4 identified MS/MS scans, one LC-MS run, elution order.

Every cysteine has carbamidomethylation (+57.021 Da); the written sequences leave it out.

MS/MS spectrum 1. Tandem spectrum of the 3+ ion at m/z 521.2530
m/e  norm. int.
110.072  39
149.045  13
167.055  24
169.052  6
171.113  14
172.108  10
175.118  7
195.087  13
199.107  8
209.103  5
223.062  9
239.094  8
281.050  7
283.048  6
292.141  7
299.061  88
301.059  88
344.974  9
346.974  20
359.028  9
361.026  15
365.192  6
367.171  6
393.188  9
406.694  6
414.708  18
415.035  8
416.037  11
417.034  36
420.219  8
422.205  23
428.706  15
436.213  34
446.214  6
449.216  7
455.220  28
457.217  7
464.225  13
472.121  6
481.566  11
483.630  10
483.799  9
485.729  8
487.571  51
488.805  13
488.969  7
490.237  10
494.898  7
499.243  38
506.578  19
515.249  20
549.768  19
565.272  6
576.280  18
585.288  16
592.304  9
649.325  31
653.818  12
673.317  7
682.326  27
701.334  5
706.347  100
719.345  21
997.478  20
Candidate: TPGHATPGHGGATSSAR
P(correct): 0.99
Mods: none
Mass error: -1.4 ppm
Observed mass: 1560.737 Da
Peak assignments:
706.347 → y8
487.571 → y16+++
110.072 → H immonium
499.243 → y11++
436.213 → y14+++
649.325 → y7
455.220 → y15+++
682.326 → y15++
422.205 → y9++
719.345 → b8
515.249 → precursor-H2O+++
997.478 → y11
549.768 → y12++
576.280 → y13-H2O++
585.288 → y13++
428.706 → b9++
171.113 → a2
464.225 → b5
195.087 → int(GH)
653.818 → y14++
490.237 → y11-H2O++
393.188 → b4
592.304 → y6
420.219 → y4
199.107 → b2
485.729 → b11++
292.141 → int(PGH)
457.217 → b10++
673.317 → y15-H2O++
175.118 → y1
365.192 → a4
446.214 → b5-H2O
367.171 → int(GHAT)
565.272 → b6
701.334 → b8-H2O
209.103 → int(HA)

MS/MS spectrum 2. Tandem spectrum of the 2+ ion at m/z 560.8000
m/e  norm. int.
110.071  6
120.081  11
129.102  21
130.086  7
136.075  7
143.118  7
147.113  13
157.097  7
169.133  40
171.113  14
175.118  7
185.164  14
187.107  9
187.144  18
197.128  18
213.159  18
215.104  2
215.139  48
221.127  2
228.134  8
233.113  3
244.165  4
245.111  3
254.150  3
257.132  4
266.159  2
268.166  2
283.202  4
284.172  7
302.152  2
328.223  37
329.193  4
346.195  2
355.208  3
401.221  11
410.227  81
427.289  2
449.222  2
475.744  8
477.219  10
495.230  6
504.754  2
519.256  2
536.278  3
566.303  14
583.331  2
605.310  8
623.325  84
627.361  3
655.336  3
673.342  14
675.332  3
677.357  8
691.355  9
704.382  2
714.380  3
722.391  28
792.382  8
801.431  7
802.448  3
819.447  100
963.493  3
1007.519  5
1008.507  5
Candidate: LGMPVGPNAHK
P(correct): 0.99
Mods: none
Mass error: -0.4 ppm
Observed mass: 1119.585 Da
Peak assignments:
819.447 → y8
623.325 → y6
410.227 → y8++
169.133 → int(PV-CO)
722.391 → y7
129.102 → y1-H2O
197.128 → int(PV)
566.303 → y5
171.113 → b2
147.113 → y1
475.744 → y9++
157.097 → int(VG)
130.086 → y1-NH3
284.172 → y2
143.118 → a2
110.071 → H immonium
536.278 → int(PVGPNA)
254.150 → int(PVG)
355.208 → y3
266.159 → y2-H2O
302.152 → b3

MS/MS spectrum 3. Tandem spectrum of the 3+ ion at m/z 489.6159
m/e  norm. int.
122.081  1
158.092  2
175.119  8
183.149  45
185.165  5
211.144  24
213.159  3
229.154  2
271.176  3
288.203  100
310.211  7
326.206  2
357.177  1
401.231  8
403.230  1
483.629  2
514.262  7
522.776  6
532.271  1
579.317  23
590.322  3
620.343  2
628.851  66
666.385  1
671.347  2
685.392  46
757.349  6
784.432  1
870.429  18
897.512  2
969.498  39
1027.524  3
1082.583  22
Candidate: PLVLNEIREDLR
P(correct): 0.99
Mods: none
Mass error: +0.4 ppm
Observed mass: 1465.826 Da
Peak assignments:
288.203 → y2
628.851 → y10++
685.392 → y11++
183.149 → a2
211.144 → b2
579.317 → y9++
175.119 → y1
401.231 → y6++
514.262 → y4-H2O
310.211 → b3
522.776 → y8++
185.165 → int(LV-CO)
590.322 → b10++
1027.524 → y8-NH3
271.176 → y2-NH3
213.159 → int(LV)
671.347 → y5-NH3
620.343 → y10-NH3++
158.092 → y1-NH3
403.230 → y3
666.385 → b6
357.177 → int(LNE)
784.432 → y6-NH3
532.271 → y4

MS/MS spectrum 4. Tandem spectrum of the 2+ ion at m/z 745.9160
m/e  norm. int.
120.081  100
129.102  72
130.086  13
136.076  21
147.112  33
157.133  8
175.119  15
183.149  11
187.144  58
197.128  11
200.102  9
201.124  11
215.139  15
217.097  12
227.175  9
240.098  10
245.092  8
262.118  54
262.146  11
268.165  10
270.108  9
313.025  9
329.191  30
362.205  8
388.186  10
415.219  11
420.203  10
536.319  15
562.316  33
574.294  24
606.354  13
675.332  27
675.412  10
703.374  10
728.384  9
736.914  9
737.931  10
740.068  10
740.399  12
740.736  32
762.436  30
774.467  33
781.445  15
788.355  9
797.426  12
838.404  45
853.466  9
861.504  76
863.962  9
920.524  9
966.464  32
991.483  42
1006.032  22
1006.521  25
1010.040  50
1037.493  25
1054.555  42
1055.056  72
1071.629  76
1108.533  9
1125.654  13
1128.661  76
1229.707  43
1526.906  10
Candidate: FNTGPLSVLTQSVK
P(correct): 0.99
Mods: none
Mass error: +2.3 ppm
Observed mass: 1489.817 Da
Peak assignments:
120.081 → F immonium
1071.629 → y10
1128.661 → y11
861.504 → y8
129.102 → y1-H2O
262.118 → b2
1229.707 → y12
774.467 → y7
147.112 → y1
562.316 → y5
536.319 → y10++
130.086 → y1-NH3
606.354 → y12-H2O++
675.412 → y6
268.165 → int(GPL)
736.914 → precursor-H2O++
245.092 → b2-NH3

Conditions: The origin of the sample is Homo sapiens. How were the ions fragmented? By HCD.